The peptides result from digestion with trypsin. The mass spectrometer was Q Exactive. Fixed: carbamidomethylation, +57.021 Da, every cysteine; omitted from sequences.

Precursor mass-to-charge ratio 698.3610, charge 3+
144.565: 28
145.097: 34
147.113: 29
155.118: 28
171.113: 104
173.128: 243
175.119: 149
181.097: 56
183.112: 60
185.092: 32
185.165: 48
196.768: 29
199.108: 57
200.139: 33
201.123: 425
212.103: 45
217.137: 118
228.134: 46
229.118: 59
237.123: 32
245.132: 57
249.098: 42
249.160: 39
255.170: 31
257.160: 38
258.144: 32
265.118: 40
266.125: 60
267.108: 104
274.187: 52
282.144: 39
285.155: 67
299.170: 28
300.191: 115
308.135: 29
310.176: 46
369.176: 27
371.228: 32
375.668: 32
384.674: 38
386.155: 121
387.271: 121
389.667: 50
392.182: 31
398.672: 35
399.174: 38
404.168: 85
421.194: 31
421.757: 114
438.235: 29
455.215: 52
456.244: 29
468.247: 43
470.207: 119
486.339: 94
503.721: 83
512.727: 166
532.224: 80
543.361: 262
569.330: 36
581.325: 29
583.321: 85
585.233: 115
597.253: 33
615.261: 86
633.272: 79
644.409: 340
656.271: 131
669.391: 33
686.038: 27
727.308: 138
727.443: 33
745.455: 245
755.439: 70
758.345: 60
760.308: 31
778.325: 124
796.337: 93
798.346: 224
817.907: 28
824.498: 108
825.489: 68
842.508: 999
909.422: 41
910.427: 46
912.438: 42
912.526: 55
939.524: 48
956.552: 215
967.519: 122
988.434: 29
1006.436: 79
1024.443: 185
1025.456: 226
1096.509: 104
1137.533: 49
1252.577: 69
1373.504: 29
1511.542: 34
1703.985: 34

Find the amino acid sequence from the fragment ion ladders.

Precursor neutral mass is 2092.061 Da (m/z 698.3610, charge state 3+).

y ions, from the C-terminus, starting at water plus a proton (19.018):
y1 175.119: +156.101 = R
y2 274.187: +99.068 = V
y3 387.271: +113.084 = L/I
y4 486.339: +99.068 = V
y5 543.361: +57.022 = G
y6 644.409: +101.048 = T
y7 745.455: +101.046 = T
y8 842.508: +97.053 = P
y9 956.552: +114.044 = N
The gap from the last y ion to the whole peptide (MH+) is 1136.52, which corresponds to residues left unassigned

b-ion series, N-terminus onward, starting at 1.007 (a proton):
b2 267.108: +266.101 = maybe E + H; order not shown
b3 404.168: +137.060 = H
b4 532.224: +128.056 = Q
b5 633.272: +101.048 = T
b6 796.337: +163.065 = Y
b7 909.422: +113.085 = L/I
b8 1024.443: +115.021 = D
b9 1137.533: +113.090 = L/I

These steps get as far as {266.101}HQTYLDLNPTTGVLVR, leaving the gaps open. I and L are not distinguished.

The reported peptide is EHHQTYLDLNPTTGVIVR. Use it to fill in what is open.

266.101 Da is EH, whose residues add up to 266.102.
Its calculated mass is 2092.070 Da, and the precursor gives 2092.061.

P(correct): 0.99
Fragment matches: 171.113: internal PT-CO | 175.119: y1+ | 181.097: internal PT-H2O | 199.108: internal PT | 200.139: internal LN-CO | 201.123: internal LD-CO | 212.103: internal NP | 228.134: internal LN | 229.118: internal LD | 237.123: internal TY-CO | 249.098: b2-H2O+ | 257.160: y2-NH3+ | 258.144: internal TGV | 265.118: internal TY | 266.125: internal HQ | 267.108: b2+ | 274.187: y2+ | 308.135: b5-H2O++ | 371.228: internal TGVI | 386.155: b3-H2O+ | 387.271: y3+ | 389.667: b6-H2O++ | 392.182: internal YLD | 398.672: b6++ | 404.168: b3+ | 421.757: y8++ | 455.215: b7++ | 456.244: internal LDLN | 486.339: y4+ | 503.721: b8-H2O++ | 512.727: b8++ | 532.224: b4+ | 543.361: y5+ | 569.330: internal PTTGVI | 615.261: b5-H2O+ | 633.272: b5+ | 644.409: y6+ | 727.443: y7-H2O+ | 745.455: y7+ | 778.325: b6-H2O+ | 796.337: b6+ | 824.498: y8-H2O+ | 825.489: y8-NH3+ | 842.508: y8+ | 909.422: b7+ | 910.427: b7+ isotope | 939.524: y9-NH3+ | 956.552: y9+ | 1006.436: b8-H2O+ | 1024.443: b8+ | 1137.533: b9+